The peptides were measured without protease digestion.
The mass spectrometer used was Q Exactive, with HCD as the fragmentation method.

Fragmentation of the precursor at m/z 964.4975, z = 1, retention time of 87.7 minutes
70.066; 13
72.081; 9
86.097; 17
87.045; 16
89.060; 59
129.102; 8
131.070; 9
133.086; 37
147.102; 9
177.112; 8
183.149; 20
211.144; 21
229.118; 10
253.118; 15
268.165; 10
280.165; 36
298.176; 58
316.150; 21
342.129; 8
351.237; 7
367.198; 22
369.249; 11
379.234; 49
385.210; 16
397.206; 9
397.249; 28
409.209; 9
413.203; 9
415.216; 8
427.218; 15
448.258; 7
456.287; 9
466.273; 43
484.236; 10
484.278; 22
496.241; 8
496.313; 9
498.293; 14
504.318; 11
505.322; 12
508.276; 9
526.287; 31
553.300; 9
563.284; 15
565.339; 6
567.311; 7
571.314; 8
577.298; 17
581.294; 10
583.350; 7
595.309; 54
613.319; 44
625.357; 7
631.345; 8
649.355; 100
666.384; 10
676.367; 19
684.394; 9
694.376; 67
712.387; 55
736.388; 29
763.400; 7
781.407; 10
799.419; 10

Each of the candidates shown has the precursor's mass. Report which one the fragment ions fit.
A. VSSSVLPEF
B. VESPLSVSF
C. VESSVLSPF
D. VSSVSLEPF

(B)
For the b and y ions, the match counts are 1 for A, 10 for B, 5 for C and 1 for D.

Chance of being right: 99%
Assignments: y_6 = 649.355; b_7-H2O = 694.376; internal SPL = 298.176; b_7 = 712.387; b_6-H2O = 595.309; b_6 = 613.319; internal SPL-H2O = 280.165; b_5 = 526.287; y_7 = 736.388; internal PLSVS = 484.278; b_3 = 316.150; internal PL = 211.144; internal PL-CO = 183.149; immonium L/I = 86.097; a_4 = 385.210; y_2 = 253.118; internal ESPL = 427.218; a_5 = 498.293; immonium P = 70.066; b_8 = 799.419; b_8-H2O = 781.407; b_2 = 229.118; immonium V = 72.081; a_7 = 684.394; b_4 = 413.203; b_5-H2O = 508.276; y_6-H2O = 631.345